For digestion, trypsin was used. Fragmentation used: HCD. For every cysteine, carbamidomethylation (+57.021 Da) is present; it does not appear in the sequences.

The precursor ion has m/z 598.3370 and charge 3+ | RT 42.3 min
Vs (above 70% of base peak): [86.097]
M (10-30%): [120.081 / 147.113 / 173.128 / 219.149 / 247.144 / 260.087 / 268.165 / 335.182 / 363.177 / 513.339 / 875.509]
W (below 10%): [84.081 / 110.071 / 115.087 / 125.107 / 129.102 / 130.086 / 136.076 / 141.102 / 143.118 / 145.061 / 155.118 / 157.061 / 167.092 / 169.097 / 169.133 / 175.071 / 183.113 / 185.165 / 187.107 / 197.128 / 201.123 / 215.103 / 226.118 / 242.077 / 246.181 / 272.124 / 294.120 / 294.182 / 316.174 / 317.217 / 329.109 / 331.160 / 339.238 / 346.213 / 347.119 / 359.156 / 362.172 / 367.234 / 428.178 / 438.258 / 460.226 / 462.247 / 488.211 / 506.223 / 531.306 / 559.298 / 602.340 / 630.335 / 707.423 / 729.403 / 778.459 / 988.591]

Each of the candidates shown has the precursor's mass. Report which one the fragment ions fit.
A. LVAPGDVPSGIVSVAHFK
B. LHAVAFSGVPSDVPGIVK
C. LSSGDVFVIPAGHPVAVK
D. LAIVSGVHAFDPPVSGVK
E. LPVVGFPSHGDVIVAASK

C = LSSGDVFVIPAGHPVAVK.

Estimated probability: 99%
Fragment annotation:
imm. K-NH3	84.081
imm. L/I	86.097
imm. H	110.071
imm. F	120.081
y1-H2O	129.102
y1-NH3	130.086
internal PA-CO	141.102
internal SG	145.061
y1	147.113
internal SS-H2O	157.061
internal PA	169.097
internal PV-CO	169.133
a2	173.128
internal SS	175.071
b2-H2O	183.113
internal DV-CO	187.107
internal PV	197.128
b2	201.123
internal DV	215.103
internal VF-CO	219.149
internal PAG	226.118
internal SGD-H2O	242.077
y2	246.181
internal VF	247.144
internal SGD	260.087
internal PVA	268.165
internal GDV	272.124
y3	317.217
internal VFV	346.213
internal SSGD	347.119
internal SGDV	359.156
internal DVF	362.172
internal PAGH	363.177
internal PVAV	367.234
y9++	438.258
y5	513.339
internal PAGHPV	559.298
y7	707.423
y8	778.459
y9	875.509
y10	988.591